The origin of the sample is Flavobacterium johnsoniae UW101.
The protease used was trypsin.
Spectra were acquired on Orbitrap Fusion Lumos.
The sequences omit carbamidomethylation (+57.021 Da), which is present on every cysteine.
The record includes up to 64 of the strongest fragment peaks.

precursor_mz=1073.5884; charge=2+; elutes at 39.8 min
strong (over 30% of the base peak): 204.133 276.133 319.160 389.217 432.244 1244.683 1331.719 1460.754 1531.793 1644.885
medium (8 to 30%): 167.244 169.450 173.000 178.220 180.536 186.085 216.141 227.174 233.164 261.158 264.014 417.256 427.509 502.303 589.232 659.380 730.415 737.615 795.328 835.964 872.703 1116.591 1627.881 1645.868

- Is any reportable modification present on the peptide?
  No, none.

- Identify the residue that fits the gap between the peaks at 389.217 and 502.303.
  The spacing of 113.086 matches leucine or isoleucine (L/I), whose residue mass is 113.084.

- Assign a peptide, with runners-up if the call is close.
  IFQLLAESNSLSIALENRK - confident, 99%

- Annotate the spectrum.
  227.174: int LL | 233.164: a(2) | 261.158: b(2) | 276.133: int FQ | 389.217: b(3) | 417.256: y(3) | 502.303: b(4) | 659.380: y(5) | 730.415: y(6) | 1244.683: y(11) | 1331.719: y(12) | 1460.754: y(13) | 1531.793: y(14) | 1644.885: y(15)

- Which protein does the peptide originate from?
  Transcription termination factor-like protein (Fjoh_2202, A5FHT9), residues 76 to 94.

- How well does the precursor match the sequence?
  The error is -8.0 ppm, given a calculated m/z of 1073.5970.